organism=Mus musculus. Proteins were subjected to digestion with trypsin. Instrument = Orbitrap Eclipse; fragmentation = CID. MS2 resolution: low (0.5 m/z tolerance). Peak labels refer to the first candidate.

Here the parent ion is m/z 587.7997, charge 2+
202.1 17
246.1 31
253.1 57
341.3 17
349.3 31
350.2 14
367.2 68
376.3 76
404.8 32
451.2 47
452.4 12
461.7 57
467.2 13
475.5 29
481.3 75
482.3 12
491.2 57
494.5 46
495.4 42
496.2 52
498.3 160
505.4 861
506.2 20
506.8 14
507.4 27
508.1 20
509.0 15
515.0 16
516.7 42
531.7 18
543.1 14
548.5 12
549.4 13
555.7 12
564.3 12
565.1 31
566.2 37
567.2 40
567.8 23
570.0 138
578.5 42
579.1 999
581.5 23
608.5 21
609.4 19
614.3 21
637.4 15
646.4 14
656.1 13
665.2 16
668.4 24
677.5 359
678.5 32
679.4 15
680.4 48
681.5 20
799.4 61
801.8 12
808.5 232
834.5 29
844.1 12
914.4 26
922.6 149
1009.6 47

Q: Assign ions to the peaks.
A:
y2 +SF: 253.1
y3 +N: 367.2
y4 +M: 498.3
y6 +GI: 668.4
y7 +M: 799.4
b1 +[+304.2071]-A: 376.3
b2 +M: 507.4
b4 +GI: 677.5
b5 +M: 808.5
b6 +N: 922.6
b7 +S: 1009.6
p-H2O++: 579.1
b4 M+1: 678.5

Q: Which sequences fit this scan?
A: [+304.2071]-AMGIMNSF
Estimated probability: 99%

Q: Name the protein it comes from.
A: H2B.U histone 2 (H2bu2, Q9D2U9), residues 59 to 66; the same sequence is also encoded elsewhere (other genes: 14).

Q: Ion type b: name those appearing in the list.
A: b1, b2, b4, b5, b6 and b7.